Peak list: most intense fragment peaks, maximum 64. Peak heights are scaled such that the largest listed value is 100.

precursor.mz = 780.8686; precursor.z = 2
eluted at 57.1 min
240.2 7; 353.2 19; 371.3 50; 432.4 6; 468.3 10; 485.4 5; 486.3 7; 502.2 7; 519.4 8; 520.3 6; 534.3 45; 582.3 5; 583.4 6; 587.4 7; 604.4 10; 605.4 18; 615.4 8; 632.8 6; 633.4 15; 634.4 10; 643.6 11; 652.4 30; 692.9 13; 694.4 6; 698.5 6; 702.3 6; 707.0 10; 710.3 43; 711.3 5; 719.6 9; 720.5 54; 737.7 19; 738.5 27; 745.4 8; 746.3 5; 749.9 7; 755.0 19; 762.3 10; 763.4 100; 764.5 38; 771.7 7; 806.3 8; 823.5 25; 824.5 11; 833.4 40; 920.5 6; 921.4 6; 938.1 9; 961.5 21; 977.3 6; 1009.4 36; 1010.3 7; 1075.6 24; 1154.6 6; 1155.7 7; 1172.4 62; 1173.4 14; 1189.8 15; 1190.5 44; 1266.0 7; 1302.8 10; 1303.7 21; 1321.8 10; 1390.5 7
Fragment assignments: 720.5 = y6; 371.3 = y3 or b3; 534.3 = y4; 1190.5 = y10; 833.4 = y7; 652.4 = y11 2+; 823.5 = b7-H2O; 1075.6 = y9; 961.5 = y8; 1303.7 = y11; 353.2 = b3-H2O; 605.4 = y5; 643.6 = y11-H2O 2+; 824.5 = b7-H2O iso1; 468.3 = b4-H2O; 587.4 = y5-H2O; 486.3 = b4; 1390.5 = b12-H2O; 702.3 = y6-H2O; 583.4 = b5-NH3; 582.3 = b5-H2O
Candidate: EQLDNQLDAYMSK(+6) (0.99)
Modifications: a heavy SILAC label on K13
Calculated monoisotopic mass: 1559.7233 Da
Error: -0.4 ppm
Matched intensity: 42%
Cleavages seen: 8 of 12
Protein: Chromatin target of PRMT1 protein (Chtop, Q9CY57)
Species: Mus musculus
Order not fixed by the main ion series: E1-Q2, Y10-K13

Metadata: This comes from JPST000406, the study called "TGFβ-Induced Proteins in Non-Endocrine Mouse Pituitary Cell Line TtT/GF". Species of origin: Mus musculus. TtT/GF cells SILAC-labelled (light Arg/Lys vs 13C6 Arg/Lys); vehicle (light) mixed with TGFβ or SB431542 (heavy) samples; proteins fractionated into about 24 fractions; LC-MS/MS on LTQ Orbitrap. Recorded for this sample: strain: TtT/GF; material: cultured cells; silac mix: vehicle (light) and SB431542 TGFβ receptor I inhibitor (heavy); fraction: fraction 2. Digestion protease: trypsin. Instrument used: LTQ Orbitrap. Fragment masses are of low resolution, good to about 0.5 m/z.